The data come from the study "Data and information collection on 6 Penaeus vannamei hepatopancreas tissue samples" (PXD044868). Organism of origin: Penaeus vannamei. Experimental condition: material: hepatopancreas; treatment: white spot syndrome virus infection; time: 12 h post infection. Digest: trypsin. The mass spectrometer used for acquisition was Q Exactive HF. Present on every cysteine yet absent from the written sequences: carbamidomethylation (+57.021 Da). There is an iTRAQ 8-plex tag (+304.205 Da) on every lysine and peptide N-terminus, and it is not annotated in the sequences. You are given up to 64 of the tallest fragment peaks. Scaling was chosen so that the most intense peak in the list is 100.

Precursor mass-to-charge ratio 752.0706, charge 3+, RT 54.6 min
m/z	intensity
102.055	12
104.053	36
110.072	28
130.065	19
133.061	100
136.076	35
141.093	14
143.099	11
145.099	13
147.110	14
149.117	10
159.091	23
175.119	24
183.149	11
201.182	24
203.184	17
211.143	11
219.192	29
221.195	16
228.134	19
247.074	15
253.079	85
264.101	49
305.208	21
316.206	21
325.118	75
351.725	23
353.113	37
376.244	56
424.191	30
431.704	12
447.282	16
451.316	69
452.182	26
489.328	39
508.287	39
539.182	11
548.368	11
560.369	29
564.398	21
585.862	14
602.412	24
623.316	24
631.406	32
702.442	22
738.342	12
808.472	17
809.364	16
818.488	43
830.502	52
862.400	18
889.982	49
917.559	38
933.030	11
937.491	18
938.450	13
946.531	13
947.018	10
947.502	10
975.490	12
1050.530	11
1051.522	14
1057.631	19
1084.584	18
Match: AILSEVPLIDGHNDLVMN 99%
Modifications: only the fixed ones; Theoretical neutral mass: 2253.1982 Da; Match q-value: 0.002; Protein: Dipeptidase (C7M84_020850, A0A3R7P503); Protein positions: 62-79; Organism: Penaeus vannamei; Precursor neutral mass: 2253.190 Da; Termini: one end was not made by the enzyme; Order taken from the database: S4-E5, P7-D14
Annotation:
133.061 → y1
376.244 → b1
889.982 → b14++
264.101 → y2
818.488 → b5
489.328 → b2
917.559 → b6
104.053 → imm M
110.072 → imm H
602.412 → b3
247.074 → y2-NH3
946.531 → b15++
102.055 → imm E